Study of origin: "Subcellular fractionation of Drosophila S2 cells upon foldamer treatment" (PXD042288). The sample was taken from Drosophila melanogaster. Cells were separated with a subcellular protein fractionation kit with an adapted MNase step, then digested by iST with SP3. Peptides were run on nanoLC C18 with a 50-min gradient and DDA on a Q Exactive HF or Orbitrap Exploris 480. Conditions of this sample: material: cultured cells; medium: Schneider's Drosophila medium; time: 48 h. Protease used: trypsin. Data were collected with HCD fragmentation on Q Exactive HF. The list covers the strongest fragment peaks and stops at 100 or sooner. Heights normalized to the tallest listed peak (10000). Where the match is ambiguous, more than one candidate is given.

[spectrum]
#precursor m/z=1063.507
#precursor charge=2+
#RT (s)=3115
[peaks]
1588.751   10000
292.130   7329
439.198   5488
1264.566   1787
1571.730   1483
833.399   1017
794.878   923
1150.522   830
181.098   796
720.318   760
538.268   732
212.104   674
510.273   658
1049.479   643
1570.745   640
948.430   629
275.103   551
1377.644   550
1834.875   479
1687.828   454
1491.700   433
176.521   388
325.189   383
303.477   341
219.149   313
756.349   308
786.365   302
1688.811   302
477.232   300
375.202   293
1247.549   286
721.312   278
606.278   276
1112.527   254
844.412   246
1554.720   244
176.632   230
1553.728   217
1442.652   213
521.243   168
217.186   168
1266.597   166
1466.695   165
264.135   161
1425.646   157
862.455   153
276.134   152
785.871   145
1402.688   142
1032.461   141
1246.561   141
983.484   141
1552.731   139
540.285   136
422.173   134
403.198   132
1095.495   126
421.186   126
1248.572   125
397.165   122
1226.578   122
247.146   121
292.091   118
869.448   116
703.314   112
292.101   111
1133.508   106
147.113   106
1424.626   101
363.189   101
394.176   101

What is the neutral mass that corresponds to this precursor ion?
The expression (m/z − 1.00728) × 2 evaluates to 2124.999 Da.

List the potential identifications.
YQFVPNINTTDLNENSEK
Confidence in the match: near certain, 99%

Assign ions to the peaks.
147.113: y1 | 212.104: int(PN) | 219.149: int(FV-CO) | 247.146: int(FV) | 264.135: a2 | 275.103: b2-NH3 | 276.134: int(QF) | 292.130: b2 | 325.189: int(PNI) | 363.189: y3 | 375.202: int(QFV) | 421.186: b3-H2O | 422.173: b3-NH3 | 439.198: b3 | 477.232: y4 | 510.273: a4 | 521.243: b4-NH3 | 538.268: b4 | 606.278: y5 | 720.318: y6 | 785.871: y14-H2O 2+ | 786.365: y14-NH3 2+ | 794.878: y14 2+ | 833.399: y7 | 844.412: y15 2+ | 862.455: b7 | 948.430: y8 | 1032.461: y9-NH3 | 1049.479: y9 | 1133.508: y10-NH3 | 1150.522: y10 | 1246.561: y11-H2O | 1247.549: y11-NH3 | 1264.566: y11 | 1377.644: y12 | 1491.700: y13 | 1570.745: y14-H2O | 1571.730: y14-NH3 | 1588.751: y14 | 1687.828: y15 | 1834.875: y16